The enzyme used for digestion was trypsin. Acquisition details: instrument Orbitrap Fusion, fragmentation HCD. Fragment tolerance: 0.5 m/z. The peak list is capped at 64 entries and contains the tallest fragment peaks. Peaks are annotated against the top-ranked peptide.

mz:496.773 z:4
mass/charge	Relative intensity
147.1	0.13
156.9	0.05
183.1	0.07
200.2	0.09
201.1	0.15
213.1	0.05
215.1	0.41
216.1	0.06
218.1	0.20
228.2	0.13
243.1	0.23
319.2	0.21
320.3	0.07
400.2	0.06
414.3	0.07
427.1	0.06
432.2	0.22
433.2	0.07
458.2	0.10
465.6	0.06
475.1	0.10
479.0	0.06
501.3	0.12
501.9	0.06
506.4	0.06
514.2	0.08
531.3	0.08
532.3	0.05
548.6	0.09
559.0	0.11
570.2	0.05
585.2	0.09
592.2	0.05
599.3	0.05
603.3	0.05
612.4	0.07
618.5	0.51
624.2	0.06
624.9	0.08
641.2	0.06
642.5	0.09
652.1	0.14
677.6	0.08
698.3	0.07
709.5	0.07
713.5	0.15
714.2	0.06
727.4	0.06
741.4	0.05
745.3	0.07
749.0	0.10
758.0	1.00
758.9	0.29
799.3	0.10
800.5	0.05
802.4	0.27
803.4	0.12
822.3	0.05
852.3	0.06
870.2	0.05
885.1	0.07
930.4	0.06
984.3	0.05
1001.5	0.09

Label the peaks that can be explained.
147.1 y1 | 218.1 y2 | 319.2 y3 | 432.2 y4 | 531.3 y5 | 802.4 y8 | 930.4 y9 | 1001.5 y10 | 501.3 y10^2 | 559.0 y11^2 | 652.1 y12^2 | 709.5 y13^2 | 758.0 y14^2 | 548.6 y15^3 | 243.1 b2 | 200.2 y2-H2O | 201.1 y2-NH3 | 414.3 y4-H2O | 514.2 y5-NH3 | 612.4 y6-H2O | 749.0 y14-H2O^2 | 618.5 y17-H2O^3 | 215.1 a2 | 433.2 y4 isotope | 803.4 y8 isotope

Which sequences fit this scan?
1) LEVKPDWDAKGDVVLTAK (99%)

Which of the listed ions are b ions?
b2.